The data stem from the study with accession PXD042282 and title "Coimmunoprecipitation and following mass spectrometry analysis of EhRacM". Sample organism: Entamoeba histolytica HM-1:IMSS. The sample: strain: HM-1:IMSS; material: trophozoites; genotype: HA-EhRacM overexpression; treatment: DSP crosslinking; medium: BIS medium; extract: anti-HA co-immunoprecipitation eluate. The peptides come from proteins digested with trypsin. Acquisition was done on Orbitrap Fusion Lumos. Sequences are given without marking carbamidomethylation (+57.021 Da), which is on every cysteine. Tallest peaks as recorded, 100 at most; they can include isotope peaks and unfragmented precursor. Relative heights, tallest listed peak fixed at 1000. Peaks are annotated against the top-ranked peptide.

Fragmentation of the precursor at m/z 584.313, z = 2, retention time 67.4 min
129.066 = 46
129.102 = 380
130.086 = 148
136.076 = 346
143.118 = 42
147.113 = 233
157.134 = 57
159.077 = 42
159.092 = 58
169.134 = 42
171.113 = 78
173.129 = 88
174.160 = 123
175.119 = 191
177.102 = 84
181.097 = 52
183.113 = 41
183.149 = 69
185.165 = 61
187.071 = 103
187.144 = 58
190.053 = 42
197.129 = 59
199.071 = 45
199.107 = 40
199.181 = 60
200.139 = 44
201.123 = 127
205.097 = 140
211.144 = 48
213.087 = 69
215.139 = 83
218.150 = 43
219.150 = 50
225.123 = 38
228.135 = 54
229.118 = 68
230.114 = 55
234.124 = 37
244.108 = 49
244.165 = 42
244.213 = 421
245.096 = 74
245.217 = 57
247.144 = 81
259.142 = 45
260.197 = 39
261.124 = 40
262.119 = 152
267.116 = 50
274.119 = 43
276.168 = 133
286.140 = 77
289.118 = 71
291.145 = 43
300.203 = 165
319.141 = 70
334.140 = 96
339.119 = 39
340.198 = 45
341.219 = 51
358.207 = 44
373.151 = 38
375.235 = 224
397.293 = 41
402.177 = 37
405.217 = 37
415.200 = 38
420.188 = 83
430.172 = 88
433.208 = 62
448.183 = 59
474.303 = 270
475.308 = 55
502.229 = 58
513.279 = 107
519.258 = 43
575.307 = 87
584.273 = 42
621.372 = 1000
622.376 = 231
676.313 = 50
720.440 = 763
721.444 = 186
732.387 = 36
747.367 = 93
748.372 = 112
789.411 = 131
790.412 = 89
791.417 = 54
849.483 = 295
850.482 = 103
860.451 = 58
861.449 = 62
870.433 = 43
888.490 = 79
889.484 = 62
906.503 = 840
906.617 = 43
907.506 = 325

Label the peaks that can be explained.
159.077 -> internal GE-CO | 173.129 -> internal VT-CO | 175.119 -> y1 | 177.102 -> internal GF-CO | 183.113 -> internal VT-H2O | 187.071 -> internal GE | 201.123 -> internal VT | 205.097 -> internal GF | 219.150 -> internal VF-CO | 229.118 -> internal EV | 234.124 -> a3 | 244.108 -> b3-H2O | 247.144 -> internal VF | 259.142 -> y2-NH3 | 262.119 -> b3 | 276.168 -> y2 | 286.140 -> internal GEV | 291.145 -> a4 | 319.141 -> b4 | 334.140 -> internal FGE | 358.207 -> y3-NH3 | 375.235 -> y3 | 420.188 -> a5 | 430.172 -> b5-H2O | 433.208 -> internal FGEV | 448.183 -> b5 | 474.303 -> y4 | 475.308 -> y4 13C | 575.307 -> p-H2O++ | 621.372 -> y5 | 622.376 -> y5 13C | 676.313 -> b7-H2O | 720.440 -> y6 | 721.444 -> y6 13C | 849.483 -> y7 | 850.482 -> y7 13C | 888.490 -> y8-H2O | 906.503 -> y8 | 907.506 -> y8 13C

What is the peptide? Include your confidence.
GGFGEVFVVTR
Conf.: high, 99%

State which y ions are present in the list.
y1, y2, y3, y4, y5, y6, y7 and y8.

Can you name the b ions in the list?
b3, b4 and b5.

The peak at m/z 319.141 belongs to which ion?
Assignment for m/z 319.141: b4, i.e. the first 4 residues (GGFG), charge 1+.